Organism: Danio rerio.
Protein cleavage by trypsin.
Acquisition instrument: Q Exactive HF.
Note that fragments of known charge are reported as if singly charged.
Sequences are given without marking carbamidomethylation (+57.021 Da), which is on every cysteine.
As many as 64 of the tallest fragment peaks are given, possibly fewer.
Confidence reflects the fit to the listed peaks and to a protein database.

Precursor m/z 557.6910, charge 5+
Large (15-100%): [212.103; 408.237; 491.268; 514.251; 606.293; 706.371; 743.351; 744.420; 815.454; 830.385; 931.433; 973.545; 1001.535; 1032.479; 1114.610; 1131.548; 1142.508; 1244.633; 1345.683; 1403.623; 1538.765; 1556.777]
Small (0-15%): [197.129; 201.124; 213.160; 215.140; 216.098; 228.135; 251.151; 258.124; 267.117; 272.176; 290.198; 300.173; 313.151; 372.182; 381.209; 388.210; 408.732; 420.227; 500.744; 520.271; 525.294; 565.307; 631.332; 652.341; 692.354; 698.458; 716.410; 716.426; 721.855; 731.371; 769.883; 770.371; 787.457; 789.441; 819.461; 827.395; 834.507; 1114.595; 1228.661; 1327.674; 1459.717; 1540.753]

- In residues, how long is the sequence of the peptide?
  25 residues in total.

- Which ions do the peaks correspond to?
  420.23: y3 +CIK, 491.27: y4 +A, 606.29: y5 +D, 743.35: y6 +H, 372.18: y6^2, 830.39: y7 +S, 931.43: y8 +T, 1032.48: y9 +T, 1131.55: y10 +V, 1244.63: y11 +L, 1345.68: y12 +T, 1459.72: y13 +N, 1556.78: y14 +P, 251.15: b2 +LH, 388.21: b3 +H, 631.33: b6 +VSG, 744.42: b7 +L, 815.45: b8 +A, 1001.54: b9 +W, 1114.61: b10 +L, 1228.66: b11 +N, 1327.67: y12-H2O, 721.86: y13-NH3^2, 1538.77: y14-H2O, 769.88: y14-H2O^2, 827.40: y15-NH3^2, 716.43: a7, 787.46: a8, 973.55: a9, 197.13: internal-TL-H2O, 201.12: internal-VT, 212.10: internal-NP, 213.16: internal-LV, 215.14: internal-TL, 216.10: internal-NT, 228.14: internal-LN, 258.12: internal-AW, 272.18: internal-WL-CO, 300.17: internal-WL, 313.15: internal-PNT

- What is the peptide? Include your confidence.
  1) LHHVSGLAWLNPNTLVTTSHDACIK [99%]

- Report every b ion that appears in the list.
  b2, b3, b6, b7, b8, b9, b10 and b11.

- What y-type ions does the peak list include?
  y3, y4, y5, y6, y7, y8, y9, y10, y11, y12, y13 and y14.

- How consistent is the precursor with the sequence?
  +0.3 ppm, based on a calculated m/z of 557.6908.

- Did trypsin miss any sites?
  No missed cleavages.